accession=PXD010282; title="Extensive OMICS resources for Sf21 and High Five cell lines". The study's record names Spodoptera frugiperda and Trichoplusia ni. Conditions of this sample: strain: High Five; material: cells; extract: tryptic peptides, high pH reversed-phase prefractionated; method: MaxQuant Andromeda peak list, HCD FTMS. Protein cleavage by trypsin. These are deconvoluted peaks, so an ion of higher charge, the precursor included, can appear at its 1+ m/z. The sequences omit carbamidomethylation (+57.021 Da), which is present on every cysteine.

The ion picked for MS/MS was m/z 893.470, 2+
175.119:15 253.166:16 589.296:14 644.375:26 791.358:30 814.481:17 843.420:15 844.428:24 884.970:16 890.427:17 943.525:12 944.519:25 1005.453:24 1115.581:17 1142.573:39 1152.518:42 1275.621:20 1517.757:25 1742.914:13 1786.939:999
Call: IRLESEDEGIPSTAIR
Confidence: 0.90
PTMs: none
Elemental formula: C75H128N22O28
Intensity explained: 10%
Cleavages seen: 4 of 15
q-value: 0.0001
Measured neutral mass: 1784.925 Da
Matched peaks:
175.119 y1
253.166 b2-NH3
644.375 y6
814.481 y8
843.420 b7
943.525 y9
1142.573 b10